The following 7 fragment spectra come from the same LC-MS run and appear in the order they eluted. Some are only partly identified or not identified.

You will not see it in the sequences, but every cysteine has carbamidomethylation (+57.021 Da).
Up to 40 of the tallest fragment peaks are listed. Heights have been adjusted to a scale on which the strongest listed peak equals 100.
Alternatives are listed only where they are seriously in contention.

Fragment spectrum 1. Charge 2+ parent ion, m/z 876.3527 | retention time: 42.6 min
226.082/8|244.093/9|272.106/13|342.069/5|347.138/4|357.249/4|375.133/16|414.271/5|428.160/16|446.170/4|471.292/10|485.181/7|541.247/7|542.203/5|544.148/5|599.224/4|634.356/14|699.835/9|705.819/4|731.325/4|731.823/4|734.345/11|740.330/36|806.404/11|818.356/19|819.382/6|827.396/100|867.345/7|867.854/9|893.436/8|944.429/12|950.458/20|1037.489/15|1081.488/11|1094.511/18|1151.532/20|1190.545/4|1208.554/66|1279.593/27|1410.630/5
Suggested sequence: SSS(ph)MAGGGSGSGDYGGPIK [tentative, 40%]; else S(ph)SSMAGGGSGSGDYGGPIK [doubtful, 30%]; else SS(ph)SMAGGGSGSGDYGGPIK [doubtful, 30%]
Same sequence; the site is what is uncertain.
Labelled peaks (best match):
357.25  y3+ +PIK
414.27  y4+ +G
471.29  y5+ +G
634.36  y6+ +Y
806.40  y8+ +GD
893.44  y9+ +S
950.46  y10+ +G
1037.49  y11+ +S
1094.51  y12+ +G
1151.53  y13+ +G
1208.55  y14+ +G
1279.59  y15+ +A
1410.63  y16+ +M
705.82  y16++
342.07  b3+ +SSS(ph)
544.15  b5+ +MA
1190.55  y14-H2O+
740.33  y17-H3PO4++
244.09  b3-H3PO4+
375.13  b4-H3PO4+
446.17  b5-H3PO4+
867.35  parent-H2O++

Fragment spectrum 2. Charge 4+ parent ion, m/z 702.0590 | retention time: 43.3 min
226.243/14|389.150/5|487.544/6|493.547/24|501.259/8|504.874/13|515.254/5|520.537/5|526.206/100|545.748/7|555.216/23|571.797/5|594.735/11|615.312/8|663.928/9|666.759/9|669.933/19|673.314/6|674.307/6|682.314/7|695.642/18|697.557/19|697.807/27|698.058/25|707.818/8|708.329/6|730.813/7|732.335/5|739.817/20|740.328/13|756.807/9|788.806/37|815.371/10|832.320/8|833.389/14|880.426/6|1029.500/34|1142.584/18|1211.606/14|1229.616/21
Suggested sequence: TATSFHSTPVLSPM(ox)GSPPHSHSS(ph)M(ox)GR [doubtful, 35%]; else TATSFHSTPVLSPM(ox)GSPPHSHS(ph)SM(ox)GR [doubtful, 30%]; else TATSFHSTPVLSPM(ox)GSPPHS(ph)HSSM(ox)GR [doubtful, 20%]
Same sequence; the site is what is uncertain.
Labelled peaks (best match):
594.74  y10++
666.76  y12++ +GS
788.81  y14++ +PM(ox)
526.21  y14+++
832.32  y15++ +S
555.22  y15+++
732.34  b7+
1029.50  b10+ +TPV
515.25  b10++
1142.58  b11+ +L
571.80  b11++
1229.62  b12+ +S
615.31  b12++
545.75  y10-H3PO4++
739.82  y14-H3PO4++
756.81  y14-CH4SO++
815.37  b8-H2O+
1211.61  b12-H2O+
697.56  parent-H2O++++
697.81  parent-NH3++++
389.15  int(SPM(ox)G)
698.06  parent-NH3++++ isotope

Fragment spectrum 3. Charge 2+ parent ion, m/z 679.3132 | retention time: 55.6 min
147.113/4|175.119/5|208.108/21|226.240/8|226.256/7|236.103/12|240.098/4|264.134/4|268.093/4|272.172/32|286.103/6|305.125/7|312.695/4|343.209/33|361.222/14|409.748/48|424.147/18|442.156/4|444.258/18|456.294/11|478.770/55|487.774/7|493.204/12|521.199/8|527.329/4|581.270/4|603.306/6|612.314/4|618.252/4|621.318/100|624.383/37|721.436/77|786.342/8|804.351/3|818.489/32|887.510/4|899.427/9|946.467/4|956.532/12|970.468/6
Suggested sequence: (pyro)-QSSSS(ph)PPPALAPR [fairly confident, 95%]
Labelled peaks:
175.12  y1+ +R
272.17  y2+ +P
343.21  y3+ +A
456.29  y4+ +L
527.33  y5+ +A
624.38  y6+ +P
312.70  y6++
721.44  y7+ +P
361.22  y7++
818.49  y8+ +P
409.75  y8++
286.10  b3+ +(pyro)-QSS
887.51  y9-H3PO4+
444.26  y9-H3PO4++
487.77  y10-H3PO4++
268.09  b3-H2O+
442.16  b5-H3PO4+
804.35  b9-H3PO4+

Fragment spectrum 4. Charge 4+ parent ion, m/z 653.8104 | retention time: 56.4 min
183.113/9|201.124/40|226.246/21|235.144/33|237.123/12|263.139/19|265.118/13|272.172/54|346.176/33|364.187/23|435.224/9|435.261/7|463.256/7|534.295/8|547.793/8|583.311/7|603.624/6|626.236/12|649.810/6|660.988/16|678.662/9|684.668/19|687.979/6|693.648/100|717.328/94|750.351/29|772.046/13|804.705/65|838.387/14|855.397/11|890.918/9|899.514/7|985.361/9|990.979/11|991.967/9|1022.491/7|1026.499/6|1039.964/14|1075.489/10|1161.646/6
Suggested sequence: VTYVAPPRPPSPVHEGSEEGSS(ph)PR [leaning, 80%]; else VTYVAPPRPPSPVHEGSEEGS(ph)SPR [doubtful, 10%]
Same sequence; the site is what is uncertain.
Labelled peaks (best match):
272.17  y2+ +PR
985.36  y9+
626.24  y11++ +HE
1039.96  y19++
693.65  y19+++
1075.49  y20++ +A
717.33  y20+++
750.35  y21+++ +V
804.71  y22+++ +Y
838.39  y23+++ +T
201.12  b2+ +VT
364.19  b3+ +Y
463.26  b4+ +V
534.30  b5+ +A
990.98  y19-H3PO4++
1026.50  y20-H3PO4++
183.11  b2-H2O+
346.18  b3-H2O+
435.26  a4+
235.14  int(YV-CO)
237.12  int(TY-CO)
263.14  int(YV)
265.12  int(TY)
435.22  int(TYVA)

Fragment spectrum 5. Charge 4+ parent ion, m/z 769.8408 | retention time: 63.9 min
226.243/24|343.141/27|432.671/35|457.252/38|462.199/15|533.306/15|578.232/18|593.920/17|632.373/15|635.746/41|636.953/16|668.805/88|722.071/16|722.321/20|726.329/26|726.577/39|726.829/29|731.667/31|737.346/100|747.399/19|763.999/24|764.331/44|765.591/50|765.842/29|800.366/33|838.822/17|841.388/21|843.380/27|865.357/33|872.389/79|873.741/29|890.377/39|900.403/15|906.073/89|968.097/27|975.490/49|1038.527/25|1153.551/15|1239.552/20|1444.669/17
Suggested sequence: SSWTSESYQLKPQSSFSGSHPSGS(ph)PNAR [leaning, 70%]; else SSWTSESYQLKPQSSFSGSHPS(ph)GSPNAR [doubtful, 15%]
Same sequence; the site is what is uncertain.
Labelled peaks (best match):
457.25  y4+
865.36  y8+
890.38  y17++
593.92  y17+++
800.37  y22+++
843.38  y23+++ +E
872.39  y24+++ +S
906.07  y25+++ +T
726.33  y26++++ +W
462.20  b4+
841.39  y17-H3PO4++
343.14  b3-H2O+
765.59  parent-NH3++++
533.31  int(YQLK)
726.58  y26++++ isotope
726.83  y26++++ 2nd isotope
765.84  parent-NH3++++ isotope

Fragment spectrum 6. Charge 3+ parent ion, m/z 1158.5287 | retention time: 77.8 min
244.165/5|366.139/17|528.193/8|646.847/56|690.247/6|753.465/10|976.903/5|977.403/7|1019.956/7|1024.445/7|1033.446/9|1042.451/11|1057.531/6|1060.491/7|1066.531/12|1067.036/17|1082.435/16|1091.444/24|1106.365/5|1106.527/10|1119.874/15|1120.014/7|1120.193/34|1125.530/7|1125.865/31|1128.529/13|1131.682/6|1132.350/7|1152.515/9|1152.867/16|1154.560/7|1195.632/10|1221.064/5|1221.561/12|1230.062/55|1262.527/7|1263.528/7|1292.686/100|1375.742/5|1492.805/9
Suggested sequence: YDQEAGSSSHSLPS(ph)GSSSHSLPPTEDTPLLGPR [doubtful, 15%]; else YDQEAGSSSHSLPSGSSS(ph)HSLPPTEDTPLLGPR [doubtful, 15%]; else YDQEAGSSSHSLPSGSS(ph)SHSLPPTEDTPLLGPR [doubtful, 15%]; else YDQEAGSSSHSLPSGS(ph)SSHSLPPTEDTPLLGPR [doubtful, 15%]
Same sequence; the site is what is uncertain.
Labelled peaks (best match):
753.47  y7+
1195.63  y11+
1292.69  y12+ +P
646.85  y12++
1492.81  y14+ +SL
1106.53  y21++
1262.53  b12+
1091.44  b21++
1057.53  y21-H3PO4++
1154.56  y22-NH3++
1042.45  b21-H3PO4++
1082.44  b21-H2O++
1125.87  parent-H3PO4+++
1152.52  parent-H2O+++
1263.53  b12+ isotope

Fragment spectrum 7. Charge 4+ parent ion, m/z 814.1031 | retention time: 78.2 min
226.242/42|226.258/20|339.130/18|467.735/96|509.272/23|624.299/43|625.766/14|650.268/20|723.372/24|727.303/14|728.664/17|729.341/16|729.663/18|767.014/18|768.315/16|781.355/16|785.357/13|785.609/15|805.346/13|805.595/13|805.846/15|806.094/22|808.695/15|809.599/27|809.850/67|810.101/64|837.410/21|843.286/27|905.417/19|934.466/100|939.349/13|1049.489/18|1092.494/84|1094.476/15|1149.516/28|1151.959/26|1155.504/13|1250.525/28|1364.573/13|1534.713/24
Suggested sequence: QSSAS(ph)STNINPDYHHPSGPFDPNVDSFGAK [doubtful, 25%]; else QSS(ph)ASSTNINPDYHHPSGPFDPNVDSFGAK [doubtful, 20%]; else QSSASS(ph)TNINPDYHHPSGPFDPNVDSFGAK [doubtful, 20%]; else QS(ph)SASSTNINPDYHHPSGPFDPNVDSFGAK [doubtful, 20%]
Same sequence; the site is what is uncertain.
Labelled peaks (best match):
509.27  y5+
624.30  y6+ +D
723.37  y7+ +V
837.41  y8+ +N
934.47  y9+ +P
467.74  y9++
1049.49  y10+ +D
1534.71  y15+
1092.49  y20++
728.66  y20+++
1149.52  y21++ +N
843.29  b8+
939.35  b9-NH3+
1151.96  b21-NH3++
809.60  parent-H2O++++
809.85  parent-NH3++++
650.27  int(PDYHH)
810.10  parent-NH3++++ isotope

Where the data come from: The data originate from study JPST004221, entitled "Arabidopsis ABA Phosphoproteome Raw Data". This sample is of Arabidopsis thaliana origin. Sample details: strain: Col-0; genotype: wild type; material: shoot; treatment: abscisic acid (ABA); dose: 50 µM; time: 90 min; extract: phosphopeptide enrichment (HAMMOC). Proteolytic enzyme: trypsin. The peptide ions were fragmented by HCD; the mass spectrometer was Q Exactive.